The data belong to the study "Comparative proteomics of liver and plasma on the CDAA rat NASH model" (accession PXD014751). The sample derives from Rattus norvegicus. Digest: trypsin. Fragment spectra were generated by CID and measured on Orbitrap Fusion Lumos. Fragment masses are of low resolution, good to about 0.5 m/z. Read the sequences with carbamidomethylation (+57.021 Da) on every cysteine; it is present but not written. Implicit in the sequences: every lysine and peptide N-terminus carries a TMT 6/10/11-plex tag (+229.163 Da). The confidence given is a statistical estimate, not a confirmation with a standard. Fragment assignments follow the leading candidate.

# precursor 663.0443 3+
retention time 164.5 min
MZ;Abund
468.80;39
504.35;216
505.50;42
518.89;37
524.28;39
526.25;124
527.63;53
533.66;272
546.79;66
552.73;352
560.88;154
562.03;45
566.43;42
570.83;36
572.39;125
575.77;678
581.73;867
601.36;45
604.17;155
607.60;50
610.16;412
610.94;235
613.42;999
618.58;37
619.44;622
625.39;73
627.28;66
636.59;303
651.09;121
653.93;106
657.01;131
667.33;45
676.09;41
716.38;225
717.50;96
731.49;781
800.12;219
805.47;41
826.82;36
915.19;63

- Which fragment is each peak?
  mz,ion
526.25,y5
636.59,y9²⁺
601.36,b3
716.38,b4
667.33,b7²⁺
731.49,b8²⁺
800.12,b9²⁺
533.66,b9³⁺
552.73,b10³⁺
581.73,b11³⁺
619.44,b12³⁺
657.01,p-H2O³⁺
717.50,b4 M+1

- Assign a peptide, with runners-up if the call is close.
  ELEDFKLQHGSIL 0.98

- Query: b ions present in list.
  b3, b4, b7, b8, b9, b10, b11 and b12.

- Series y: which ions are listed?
  y5 and y9.

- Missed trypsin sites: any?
  Missed cleavages: 1; C-terminal to K6.